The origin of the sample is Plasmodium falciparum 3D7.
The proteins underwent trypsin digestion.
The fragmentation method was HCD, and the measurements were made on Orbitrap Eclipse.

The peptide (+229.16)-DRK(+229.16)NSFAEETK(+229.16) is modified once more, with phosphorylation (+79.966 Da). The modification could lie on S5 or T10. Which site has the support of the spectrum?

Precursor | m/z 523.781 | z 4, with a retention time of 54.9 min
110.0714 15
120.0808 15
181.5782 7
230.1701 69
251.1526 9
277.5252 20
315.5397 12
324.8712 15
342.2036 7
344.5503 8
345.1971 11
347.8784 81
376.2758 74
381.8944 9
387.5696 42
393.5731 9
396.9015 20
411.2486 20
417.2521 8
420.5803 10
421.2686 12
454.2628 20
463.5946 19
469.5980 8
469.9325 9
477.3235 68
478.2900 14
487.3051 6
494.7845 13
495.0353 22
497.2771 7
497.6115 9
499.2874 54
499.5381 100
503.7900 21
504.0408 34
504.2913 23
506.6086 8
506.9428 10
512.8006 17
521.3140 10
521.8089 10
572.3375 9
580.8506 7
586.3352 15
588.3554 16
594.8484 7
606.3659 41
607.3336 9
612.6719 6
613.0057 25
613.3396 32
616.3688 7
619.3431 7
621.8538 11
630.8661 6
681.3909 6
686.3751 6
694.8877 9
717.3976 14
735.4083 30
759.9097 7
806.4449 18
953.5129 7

The residue carrying it is S5: (+229.16)-DRK(+229.16)NS(+79.97)FAEETK(+229.16). Localization to S5 is in line with y2 at 477.3235, y3 at 606.3659 and y4 at 735.4083; localization to T10 is not.

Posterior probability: 0.99
Marked peaks:
120.0808	immonium F
230.1701	intact tag
251.1526	b2^2+
324.8712	b4^3+
345.1971	b1
376.2758	y1
421.2686	b3-17^2+
477.3235	y2
478.2900	b4-17^2+
499.2874	p-98^4+
499.5381	p-98^4+ isotope
521.3140	b5-98^2+
588.3554	y3-18
594.8484	b6-98^2+
606.3659	y3
694.8877	b8-98^2+
717.3976	y4-18
735.4083	y4
806.4449	y5
953.5129	y6